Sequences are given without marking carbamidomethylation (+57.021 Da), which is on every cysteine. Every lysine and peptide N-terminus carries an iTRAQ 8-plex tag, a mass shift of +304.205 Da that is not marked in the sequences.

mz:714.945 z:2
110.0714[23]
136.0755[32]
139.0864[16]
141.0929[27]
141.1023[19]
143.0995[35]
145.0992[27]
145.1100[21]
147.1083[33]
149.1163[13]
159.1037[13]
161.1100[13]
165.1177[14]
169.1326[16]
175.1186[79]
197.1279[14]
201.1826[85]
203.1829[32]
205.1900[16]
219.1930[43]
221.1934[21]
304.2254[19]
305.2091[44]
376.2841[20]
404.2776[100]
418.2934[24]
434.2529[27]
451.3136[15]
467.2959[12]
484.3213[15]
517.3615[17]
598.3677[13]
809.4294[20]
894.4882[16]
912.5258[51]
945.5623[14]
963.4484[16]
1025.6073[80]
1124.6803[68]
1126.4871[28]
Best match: VLGSAVNPVLR
Conf.: almost certain
Monoisotopic mass: 1427.8767 Da
Share of listed intensity explained: 37%
Measured neutral mass: 1427.875 Da
Order taken from the database: G3-V6, P8-L10
Ion assignments: b1 = 404.2776, y10 = 1025.6073, y1 = 175.1186, y9 = 912.5258, whole tag = 305.2091, a1 = 376.2841, b2 = 517.3615, y4 = 484.3213, b7 = 945.5623, y5 = 598.3677, y4-NH3 = 467.2959

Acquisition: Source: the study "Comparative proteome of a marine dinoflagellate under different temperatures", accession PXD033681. Taxonomy: Prorocentrum donghaiense. The study asks how temperature changes the proteome of the marine dinoflagellate Prorocentrum donghaiense. Cultures were acclimated semi-continuously at 19, 22, 25 and 28 °C, and two biological replicates per temperature were combined in one iTRAQ 8-plex set that was fractionated before LC-MS/MS. Experimental condition: material: cells; medium: K medium in filtered seawater (30 psu); itraq mix: 19, 22, 25 and 28 °C, two biological replicates each. Protease for the digest: trypsin. Measured on Q Exactive (HCD).